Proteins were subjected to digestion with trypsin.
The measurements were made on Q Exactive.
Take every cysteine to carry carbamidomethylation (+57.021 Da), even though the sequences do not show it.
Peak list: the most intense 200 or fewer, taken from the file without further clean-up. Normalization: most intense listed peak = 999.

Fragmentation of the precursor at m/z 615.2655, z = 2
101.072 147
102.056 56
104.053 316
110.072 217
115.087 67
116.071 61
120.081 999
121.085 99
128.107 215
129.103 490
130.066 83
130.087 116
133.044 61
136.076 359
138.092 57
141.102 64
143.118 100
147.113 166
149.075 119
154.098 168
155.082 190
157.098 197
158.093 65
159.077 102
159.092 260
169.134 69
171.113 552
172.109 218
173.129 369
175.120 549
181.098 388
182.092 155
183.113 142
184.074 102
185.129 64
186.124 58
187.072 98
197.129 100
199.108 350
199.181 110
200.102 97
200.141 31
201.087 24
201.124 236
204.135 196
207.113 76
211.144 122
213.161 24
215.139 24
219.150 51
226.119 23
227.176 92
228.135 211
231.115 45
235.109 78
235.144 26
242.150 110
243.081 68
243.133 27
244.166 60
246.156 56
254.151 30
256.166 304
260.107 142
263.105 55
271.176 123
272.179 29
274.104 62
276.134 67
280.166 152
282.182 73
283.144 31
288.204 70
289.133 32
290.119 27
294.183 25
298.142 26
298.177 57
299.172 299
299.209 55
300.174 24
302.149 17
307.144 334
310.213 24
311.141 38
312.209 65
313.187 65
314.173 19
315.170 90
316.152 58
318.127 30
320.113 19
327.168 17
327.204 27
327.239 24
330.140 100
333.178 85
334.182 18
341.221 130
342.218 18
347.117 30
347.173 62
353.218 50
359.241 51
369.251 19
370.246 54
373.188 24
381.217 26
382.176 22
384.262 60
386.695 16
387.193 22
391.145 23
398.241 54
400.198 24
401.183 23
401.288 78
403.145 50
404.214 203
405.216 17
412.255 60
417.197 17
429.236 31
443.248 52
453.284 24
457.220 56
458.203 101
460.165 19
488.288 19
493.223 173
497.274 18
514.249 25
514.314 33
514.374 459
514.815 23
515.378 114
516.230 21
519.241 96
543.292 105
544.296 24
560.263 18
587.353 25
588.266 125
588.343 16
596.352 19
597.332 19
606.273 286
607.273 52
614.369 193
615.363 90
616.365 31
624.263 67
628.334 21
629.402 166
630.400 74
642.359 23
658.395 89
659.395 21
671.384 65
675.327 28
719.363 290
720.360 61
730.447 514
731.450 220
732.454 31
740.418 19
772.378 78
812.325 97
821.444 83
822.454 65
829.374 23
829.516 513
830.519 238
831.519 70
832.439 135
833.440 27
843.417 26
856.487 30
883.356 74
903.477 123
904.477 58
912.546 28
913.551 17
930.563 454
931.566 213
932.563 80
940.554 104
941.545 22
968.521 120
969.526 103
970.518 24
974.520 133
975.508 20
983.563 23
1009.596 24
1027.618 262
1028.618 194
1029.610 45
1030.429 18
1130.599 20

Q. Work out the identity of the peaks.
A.
101.072 → a1
104.053 → imm(M)
120.081 → imm(F)
121.085 → imm(F) isotope
129.103 → y1-H2O
130.087 → y1-NH3
133.044 → imm(C(cam))
147.113 → y1
159.092 → imm(W)
172.109 → a2
182.092 → b2-H2O
200.102 → b2
260.107 → int. AGM
276.134 → int. FAG
289.133 → y2-H2O
290.119 → y2-NH3
307.144 → y2
347.173 → b3
391.145 → int. AGMM
400.198 → b4-H2O
401.183 → b4-NH3
457.220 → b5-H2O
458.203 → b5-NH3
493.223 → y3
588.266 → b6-H2O
606.273 → b6
607.273 → b6 isotope
624.263 → y4
812.325 → y6
883.356 → y7
1030.429 → y8

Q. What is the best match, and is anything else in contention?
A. QAFAGMMWCK, high, 99%

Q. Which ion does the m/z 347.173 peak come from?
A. m/z 347.173 is due to b3, that is, the first 3 residues (QAF), charge 1+.

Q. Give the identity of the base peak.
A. The ion observed at m/z 120.081 is imm(F). It represents the immonium ion of phenylalanine.

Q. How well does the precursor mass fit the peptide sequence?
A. -2.2 ppm, based on a calculated m/z of 615.2668.

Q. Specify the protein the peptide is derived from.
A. Mannosyl-oligosaccharide glucosidase (NCU01768, Q7RU87), residues 388 to 397.